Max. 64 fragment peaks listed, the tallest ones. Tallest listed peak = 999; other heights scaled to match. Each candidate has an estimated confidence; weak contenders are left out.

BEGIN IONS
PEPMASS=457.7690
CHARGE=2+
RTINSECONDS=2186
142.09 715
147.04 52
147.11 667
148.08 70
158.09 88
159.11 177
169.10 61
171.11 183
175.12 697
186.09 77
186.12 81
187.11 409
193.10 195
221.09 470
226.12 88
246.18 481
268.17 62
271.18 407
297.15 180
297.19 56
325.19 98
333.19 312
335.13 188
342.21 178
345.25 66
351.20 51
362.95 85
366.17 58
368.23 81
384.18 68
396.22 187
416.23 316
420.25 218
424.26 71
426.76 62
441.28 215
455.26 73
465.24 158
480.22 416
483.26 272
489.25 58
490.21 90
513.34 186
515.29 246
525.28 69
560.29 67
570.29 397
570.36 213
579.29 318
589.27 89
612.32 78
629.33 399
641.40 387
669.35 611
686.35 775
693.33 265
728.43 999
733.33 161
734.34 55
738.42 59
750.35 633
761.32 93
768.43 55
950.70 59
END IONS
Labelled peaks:
- 147.11: y1 +K
- 246.18: y2 +V
- 345.25: y3 +V
- 513.34: y5 +PA
- 570.36: y6 +G
- 641.40: y7 +A
- 728.43: y8 +S
- 570.29: b6
- 669.35: b7 +V
- 768.43: b8 +V
- 384.18: b4-H2O
- 159.11: a1
- 226.12: internal-AGP
- 268.17: internal-PAV
- 297.15: internal-AGPA
- 325.19: internal-GPAV
Likeliest peptide: K(+58.01)SAGPAVVK
Posterior probability: 75%
Observed mass: 913.523 Da

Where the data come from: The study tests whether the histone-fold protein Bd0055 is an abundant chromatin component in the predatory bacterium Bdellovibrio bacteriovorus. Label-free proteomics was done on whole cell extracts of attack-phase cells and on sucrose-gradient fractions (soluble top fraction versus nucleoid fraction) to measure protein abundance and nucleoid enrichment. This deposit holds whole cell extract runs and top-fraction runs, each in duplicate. Sample details: organism: Bdellovibrio bacteriovorus; material: cells; extract: whole cell extract; method: Q Exactive, HCD, 120 min gradient. The protein sample was treated with trypsin for digestion. Peptides were fragmented with HCD.